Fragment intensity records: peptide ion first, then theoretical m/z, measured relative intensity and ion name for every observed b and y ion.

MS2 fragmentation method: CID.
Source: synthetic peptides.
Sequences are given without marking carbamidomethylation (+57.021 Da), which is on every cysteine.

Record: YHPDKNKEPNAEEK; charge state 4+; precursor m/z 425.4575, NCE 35
<1058.511, 0.01> [y_9]
<1012.485, 0.01> [b_8]
<944.468, 0.01> [y_8]
<883.442, 0.01> [b_7]
<816.373, 0.01> [y_7]
<755.347, 0.01> [b_6]
<712.334, 0.02> [b_12++]
<699.847, 0.01> [y_12++]
<687.331, 0.03> [y_6]
<651.320, 0.02> [y_11++]
<647.812, 0.01> [b_11++]
<641.304, 0.01> [b_5]
<612.294, 0.01> [b_10++]
<593.807, 0.02> [y_10++]
<590.278, 0.01> [y_5]
<555.272, 0.02> [b_9++]
<529.759, 0.07> [y_9++]
<518.239, 0.03> [b_13+++]
<513.209, 0.21> [b_4]
<512.586, 0.21> [y_13+++]
<506.746, 0.07> [b_8++]
<476.235, 0.06> [y_4]
<475.225, 0.07> [b_12+++]
<472.738, 0.02> [y_8++]
<466.900, 1.00> [y_12+++]
<442.225, 0.01> [b_7++]
<434.549, 0.01> [y_11+++]
<432.211, 0.01> [b_11+++]
<408.690, 0.04> [y_7++]
<408.532, 0.04> [b_10+++]
<405.198, 0.03> [y_3]
<398.182, 0.01> [b_3]
<378.177, 0.01> [b_6++]
<370.517, 0.01> [b_9+++]
<353.509, 0.01> [y_9+++]
<344.169, 0.04> [y_6++]
<338.166, 0.01> [b_8+++]
<321.156, 0.02> [b_5++]
<301.130, 0.33> [b_2]
<295.643, 0.01> [y_5++]
<295.152, 0.01> [b_7+++]
<276.155, 0.06> [y_2]
<257.108, 0.01> [b_4++]
<238.621, 0.01> [y_4++]
<214.440, 0.01> [b_5+++]
<203.103, 0.01> [y_3++]
<151.068, 0.01> [b_2++]
<147.113, 0.01> [y_1]

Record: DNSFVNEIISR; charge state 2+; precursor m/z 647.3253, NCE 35
<1119.532, 0.09> [b_10]
<1064.573, 0.34> [y_9]
<1032.500, 0.21> [b_9]
<977.541, 0.37> [y_8]
<919.416, 0.18> [b_8]
<830.473, 0.81> [y_7]
<806.332, 0.15> [b_7]
<731.405, 1.00> [y_6]
<677.289, 0.06> [b_6]
<617.362, 0.17> [y_5]
<589.812, 0.04> [y_10++]
<563.246, 0.25> [b_5]
<532.790, 0.17> [y_9++]
<489.274, 0.08> [y_8++]
<488.319, 0.26> [y_4]
<464.178, 0.16> [b_4]
<375.235, 0.46> [y_3]
<366.206, 0.01> [y_6++]
<317.109, 0.07> [b_3]
<309.184, 0.01> [y_5++]
<262.151, 0.34> [y_2]
<230.077, 0.15> [b_2]

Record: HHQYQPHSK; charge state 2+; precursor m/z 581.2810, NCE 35
<1024.496, 0.08> [y_8]
<1015.449, 0.03> [b_8]
<928.417, 0.07> [b_7]
<887.437, 0.56> [y_7]
<791.358, 0.05> [b_6]
<759.378, 0.17> [y_6]
<694.306, 0.24> [b_5]
<596.315, 0.02> [y_5]
<566.247, 0.34> [b_4]
<512.752, 1.00> [y_8++]
<508.228, 0.24> [b_8++]
<468.257, 0.22> [y_4]
<444.222, 0.03> [y_7++]
<403.184, 0.04> [b_3]
<396.183, 0.02> [b_6++]
<371.204, 0.02> [y_3]
<283.627, 0.01> [b_4++]
<275.125, 0.31> [b_2]
<234.145, 0.05> [y_2]

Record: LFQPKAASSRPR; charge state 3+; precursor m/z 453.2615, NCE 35
<1097.617, 0.01> [y_10]
<969.559, 0.01> [y_9]
<872.506, 0.01> [y_8]
<843.472, 0.01> [b_8]
<756.440, 0.01> [b_7]
<744.411, 0.01> [y_7]
<685.403, 0.01> [b_6]
<673.374, 0.01> [y_6]
<622.847, 0.12> [y_11++]
<614.366, 0.01> [b_5]
<602.337, 0.01> [y_5]
<592.333, 0.01> [b_11++]
<549.312, 0.48> [y_10++]
<543.806, 0.01> [b_10++]
<515.305, 0.01> [y_4]
<485.283, 1.00> [y_9++]
<465.756, 0.01> [b_9++]
<436.757, 0.04> [y_8++]
<428.273, 0.01> [y_3]
<422.240, 0.01> [b_8++]
<389.218, 0.04> [b_3]
<372.709, 0.02> [y_7++]
<343.205, 0.01> [b_6++]
<337.191, 0.01> [y_6++]
<301.672, 0.01> [y_5++]
<272.172, 0.01> [y_2]
<261.160, 0.06> [b_2]
<258.156, 0.01> [y_4++]
<175.119, 0.01> [y_1]